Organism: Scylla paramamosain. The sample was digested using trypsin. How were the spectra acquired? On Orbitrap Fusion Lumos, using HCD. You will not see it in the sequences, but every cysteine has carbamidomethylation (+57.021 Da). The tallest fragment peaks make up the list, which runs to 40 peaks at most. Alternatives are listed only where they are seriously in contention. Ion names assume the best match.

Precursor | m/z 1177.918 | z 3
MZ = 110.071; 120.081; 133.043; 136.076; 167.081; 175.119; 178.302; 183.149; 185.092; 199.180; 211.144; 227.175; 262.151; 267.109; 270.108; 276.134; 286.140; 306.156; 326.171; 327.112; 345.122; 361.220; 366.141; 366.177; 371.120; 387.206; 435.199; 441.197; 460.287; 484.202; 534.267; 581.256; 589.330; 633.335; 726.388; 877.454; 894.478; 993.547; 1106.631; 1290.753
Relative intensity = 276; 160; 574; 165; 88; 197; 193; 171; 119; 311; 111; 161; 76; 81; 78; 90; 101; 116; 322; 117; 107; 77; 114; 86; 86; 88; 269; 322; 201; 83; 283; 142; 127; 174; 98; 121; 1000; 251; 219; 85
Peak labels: imm. H = 110.071 | imm. F = 120.081 | imm. C(cam) = 133.043 | imm. Y = 136.076 | int(PS-H2O) = 167.081 | y(1) = 175.119 | int(PS) = 185.092 | a(2) = 199.180 | b(2) = 227.175 | y(2) = 262.151 | int(HE) = 267.109 | int(FQ) = 276.134 | int(PAH) = 306.156 | int(CPS-H2O) = 327.112 | int(CPS) = 345.122 | y(3) = 361.220 | int(HEV) = 366.177 | b(3) = 387.206 | int(PAHE) = 435.199 | y(4) = 460.287 | int(PAHEV) = 534.267 | y(5) = 589.330 | int(PAHEVV) = 633.335 | y(6) = 726.388 | y(8)-NH3 = 877.454 | y(8) = 894.478 | y(9) = 993.547 | y(10) = 1106.631 | y(12) = 1290.753
What it could be: {"LLCPSYGGANTAAVSEFQTCNLALVPAHEVVSR": "highly likely"}
Molecular formula: C153H243N43O49S2 | Monoisotopic mass: 3530.7286 Da | Explained intensity: 77% | Bond coverage: 12 of 32 | Protein match: Transferrin-like domain-containing protein (O3P69_000894, A0AAW0UVA1) | Location: 632-664 | Species: Scylla paramamosain